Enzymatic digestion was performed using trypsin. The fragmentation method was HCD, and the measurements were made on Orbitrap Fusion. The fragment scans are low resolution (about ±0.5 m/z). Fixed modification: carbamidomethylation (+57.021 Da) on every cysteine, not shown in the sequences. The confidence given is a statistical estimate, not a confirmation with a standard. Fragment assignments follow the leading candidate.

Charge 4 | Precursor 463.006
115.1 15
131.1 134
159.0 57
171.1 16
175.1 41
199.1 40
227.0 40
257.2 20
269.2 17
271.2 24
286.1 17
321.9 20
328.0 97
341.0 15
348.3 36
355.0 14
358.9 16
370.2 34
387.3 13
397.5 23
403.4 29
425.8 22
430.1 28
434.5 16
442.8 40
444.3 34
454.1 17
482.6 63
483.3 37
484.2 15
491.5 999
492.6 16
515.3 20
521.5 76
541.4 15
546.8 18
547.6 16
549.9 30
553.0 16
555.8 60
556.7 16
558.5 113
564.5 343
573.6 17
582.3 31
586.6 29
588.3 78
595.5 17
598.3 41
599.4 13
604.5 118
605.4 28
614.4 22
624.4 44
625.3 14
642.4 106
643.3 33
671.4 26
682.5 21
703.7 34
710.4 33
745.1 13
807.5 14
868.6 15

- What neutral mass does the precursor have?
  1847.995 Da, calculated as (m/z − 1.00728) × 4.

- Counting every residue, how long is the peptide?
  17 amino acid residues.

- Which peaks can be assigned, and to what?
  175.1	y1
614.4	y5
671.4	y6
442.8	y8^2
491.5	y9^2
328.0	y9^3
555.8	y10^2
604.5	y11^2
703.7	y13^2
564.5	y15^3
159.0	b2
444.3	b4
642.4	b6
682.5	b13^2
558.5	y15-H2O^3
131.1	a2
643.3	b6 iso1

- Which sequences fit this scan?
  SAERPTPEPGRGQVLVR
Confidence: almost certain, 99%
Other possibilities: none close

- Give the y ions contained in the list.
  y1, y5, y6, y8, y9, y10, y11, y13 and y15.